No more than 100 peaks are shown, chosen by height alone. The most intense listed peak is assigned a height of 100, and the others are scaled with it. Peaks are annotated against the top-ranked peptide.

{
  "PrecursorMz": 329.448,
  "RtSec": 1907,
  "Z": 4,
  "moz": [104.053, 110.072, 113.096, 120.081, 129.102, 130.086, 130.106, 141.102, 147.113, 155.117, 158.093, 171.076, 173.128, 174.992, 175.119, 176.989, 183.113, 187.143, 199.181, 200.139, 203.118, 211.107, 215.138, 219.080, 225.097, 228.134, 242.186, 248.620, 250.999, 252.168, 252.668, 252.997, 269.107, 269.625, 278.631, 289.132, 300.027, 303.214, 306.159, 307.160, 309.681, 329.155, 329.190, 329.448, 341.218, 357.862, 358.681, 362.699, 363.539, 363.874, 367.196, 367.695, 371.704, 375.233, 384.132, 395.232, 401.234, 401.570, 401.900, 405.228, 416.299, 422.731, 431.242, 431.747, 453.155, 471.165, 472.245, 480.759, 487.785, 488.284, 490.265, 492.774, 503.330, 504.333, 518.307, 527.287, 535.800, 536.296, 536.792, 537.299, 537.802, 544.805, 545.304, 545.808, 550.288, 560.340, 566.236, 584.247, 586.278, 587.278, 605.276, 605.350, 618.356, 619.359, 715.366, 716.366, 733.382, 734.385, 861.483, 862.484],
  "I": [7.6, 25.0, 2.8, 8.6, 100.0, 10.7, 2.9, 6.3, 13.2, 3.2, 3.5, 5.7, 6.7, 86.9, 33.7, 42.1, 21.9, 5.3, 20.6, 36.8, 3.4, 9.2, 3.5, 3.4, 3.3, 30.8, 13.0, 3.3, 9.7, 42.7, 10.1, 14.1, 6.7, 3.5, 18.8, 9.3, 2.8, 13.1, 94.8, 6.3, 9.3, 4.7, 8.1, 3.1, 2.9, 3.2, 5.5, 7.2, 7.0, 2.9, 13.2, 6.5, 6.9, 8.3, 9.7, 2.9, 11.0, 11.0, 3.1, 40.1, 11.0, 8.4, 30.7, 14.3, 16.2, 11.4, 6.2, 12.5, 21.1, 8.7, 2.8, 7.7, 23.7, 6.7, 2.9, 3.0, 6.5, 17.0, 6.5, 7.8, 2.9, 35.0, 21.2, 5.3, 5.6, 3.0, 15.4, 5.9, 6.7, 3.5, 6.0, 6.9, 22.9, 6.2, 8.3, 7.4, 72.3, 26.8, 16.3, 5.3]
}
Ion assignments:
129.102 y1-H2O
130.086 y1-NH3
130.106 y1-H2O 13C
147.113 y1
199.181 a2
200.139 y3-NH3++
252.168 y4++
252.668 y4++ 13C
303.214 y2
309.681 y5++
329.448 p++++
341.218 b3
358.681 y6-NH3++
363.539 y9+++
363.874 y9+++ 13C
367.196 y6++
367.695 y6++ 13C
401.234 y10+++
401.570 y10+++ 13C
416.299 y3
422.731 y7-NH3++
431.242 y7++
431.747 y7++ 13C
487.785 y8++
488.284 y8++ 13C
503.330 y4
504.333 y4 13C
535.800 y9-H2O++
536.296 y9-NH3++
544.805 y9++
545.304 y9++ 13C
545.808 y9++ 13C2
618.356 y5
619.359 y5 13C
715.366 y6-H2O
716.366 y6-H2O 13C
733.382 y6
734.385 y6 13C
861.483 y7
862.484 y7 13C
Plausible peptides:
  LLNLKN[Deamidated]DSLRK [0.99]
PTMs: deamidation on N6; Explained intensity: 49%; Bond coverage: 10 of 10; Source protein: Translin (TSN, Q15631); Taxon: Homo sapiens
Likely interfering peptide: DMHSLVMR, charge 3, m/z 330.16; its peaks: y1 175.119, y2 306.159, b3 384.132, y3 405.228, b4 471.165, b5 584.247

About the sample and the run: The sample analysed here came from Homo sapiens. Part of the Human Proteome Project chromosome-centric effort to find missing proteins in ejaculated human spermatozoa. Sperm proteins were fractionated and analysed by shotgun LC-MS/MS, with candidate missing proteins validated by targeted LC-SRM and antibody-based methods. Experimental condition: material: ejaculated spermatozoa. Proteolysis was carried out with trypsin. The fragments were produced by HCD.